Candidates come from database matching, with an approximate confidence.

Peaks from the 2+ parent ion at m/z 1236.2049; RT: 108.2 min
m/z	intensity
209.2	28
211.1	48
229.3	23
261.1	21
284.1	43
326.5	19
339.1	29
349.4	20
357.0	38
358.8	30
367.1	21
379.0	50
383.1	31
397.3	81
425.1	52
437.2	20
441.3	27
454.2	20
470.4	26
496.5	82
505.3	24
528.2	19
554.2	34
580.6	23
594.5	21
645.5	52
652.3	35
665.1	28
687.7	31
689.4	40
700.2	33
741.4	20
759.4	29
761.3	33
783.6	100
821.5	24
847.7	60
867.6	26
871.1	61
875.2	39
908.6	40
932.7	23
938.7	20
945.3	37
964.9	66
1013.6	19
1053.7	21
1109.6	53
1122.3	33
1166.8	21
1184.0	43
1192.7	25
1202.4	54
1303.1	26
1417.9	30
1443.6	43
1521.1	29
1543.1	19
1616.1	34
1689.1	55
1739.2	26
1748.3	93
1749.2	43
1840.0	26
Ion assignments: 209.2 (b2-H2O); 397.3 (b4); 496.5 (b5); 783.6 (y7); 821.5 (b8); 1109.6 (y10); 1166.8 (y11); 1689.1 (b17); 1748.3 (y17); 1749.2 (y17 13C)
Rank 1: IIAVVVEPIQGEGGVNIPPPGFLR
Match confidence: high, 90%
Modifications: none
Theoretical neutral mass: 2470.3948 Da
Mass error: +0.2 ppm
Protein match: Ornithine aminotransferase, putative (DR_1415, Q9RUH1)
Protein positions: 239-262
Taxon: Deinococcus radiodurans
Measured neutral mass: 2470.395 Da

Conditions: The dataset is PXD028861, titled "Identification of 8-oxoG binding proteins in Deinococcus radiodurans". The sample comes from Deinococcus radiodurans R1 = ATCC 13939 = DSM 20539. The sample: strain: R1 (ATCC 13939); material: whole-cell lysate; genotype: wild type; treatment: 8-oxoG-modified RNA bait; medium: TGY; time: harvested at OD600 0.8; extract: RNA affinity pull-down eluate. Digested with trypsin. Fragmentation | HCD. Fragment masses are of low resolution, good to about 0.5 m/z.